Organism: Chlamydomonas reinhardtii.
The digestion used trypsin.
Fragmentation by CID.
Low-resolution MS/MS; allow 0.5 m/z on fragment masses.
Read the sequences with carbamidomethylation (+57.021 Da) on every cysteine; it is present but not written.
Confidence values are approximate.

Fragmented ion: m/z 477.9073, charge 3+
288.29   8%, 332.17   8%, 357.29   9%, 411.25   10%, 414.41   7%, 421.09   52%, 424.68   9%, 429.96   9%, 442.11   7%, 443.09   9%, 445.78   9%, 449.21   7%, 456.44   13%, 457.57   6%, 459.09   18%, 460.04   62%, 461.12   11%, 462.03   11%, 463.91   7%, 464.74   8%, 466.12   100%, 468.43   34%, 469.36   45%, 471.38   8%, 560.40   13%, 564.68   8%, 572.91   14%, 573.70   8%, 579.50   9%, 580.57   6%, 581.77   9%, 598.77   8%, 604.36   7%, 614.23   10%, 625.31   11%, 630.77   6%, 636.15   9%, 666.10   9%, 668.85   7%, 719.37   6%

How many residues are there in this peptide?
Residues: 14.

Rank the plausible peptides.
1) KDDPSAVDGSTALR	99%

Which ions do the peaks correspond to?
460.04 (y4); 572.91 (b12 2+); 461.12 (y4 iso1); 614.23 (b6); 443.09 (b9 2+ or y4-NH3); 357.29 (b7 2+); 288.29 (y2); 604.36 (y6); 719.37 (y7)

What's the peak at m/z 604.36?
Assignment for m/z 604.36: y6, i.e. the last 6 residues (GSTALR), charge 1+.

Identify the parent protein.
RAP domain-containing protein (CHLRE_15g639000v5, A0A2K3CWR7), residues 841 to 854 (other genes whose proteins hold it: 5).

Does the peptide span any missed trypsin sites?
1 (after K1).

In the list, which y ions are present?
y2, y4, y6 and y7.